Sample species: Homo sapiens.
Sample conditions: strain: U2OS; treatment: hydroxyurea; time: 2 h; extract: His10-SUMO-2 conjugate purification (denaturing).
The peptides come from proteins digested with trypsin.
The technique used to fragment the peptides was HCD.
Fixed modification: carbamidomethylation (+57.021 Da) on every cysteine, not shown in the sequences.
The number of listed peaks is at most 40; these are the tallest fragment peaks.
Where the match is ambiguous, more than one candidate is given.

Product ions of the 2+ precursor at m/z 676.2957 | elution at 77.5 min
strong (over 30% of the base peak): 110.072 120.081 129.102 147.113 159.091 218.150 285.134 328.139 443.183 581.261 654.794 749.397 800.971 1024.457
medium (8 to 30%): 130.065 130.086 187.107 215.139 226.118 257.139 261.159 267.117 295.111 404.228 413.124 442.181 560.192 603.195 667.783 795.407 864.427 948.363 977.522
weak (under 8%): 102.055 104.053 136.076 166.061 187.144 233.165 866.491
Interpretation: [+43.0058]-FHCDPTFWAK (0.99)
Modified residues: carbamylation on the N-terminus; Molecular formula: C63H82N16O16S; Calculated monoisotopic mass: 1350.5815 Da; Precursor mass error: -3.5 ppm; Explained intensity: 62%; Bonds covered: 7 of 9; Protein match: E3 ubiquitin-protein ligase TRIM33 (TRIM33, Q9UPN9); Residues: 459-468; Observed mass: 1350.577 Da; Order taken from the database: P5-F7
Fragment assignments: 110.072: imm H; 120.081: imm F; 129.102: y1-H2O; 130.086: y1-NH3; 147.113: y1; 159.091: imm W; 218.150: y2; 328.139: b2; 404.228: y3; 413.124: internal-HCD; 581.261: y9²⁺; 603.195: b4; 667.783: precursor-NH3²⁺; 749.397: y6; 864.427: y7; 948.363: b7; 1024.457: y8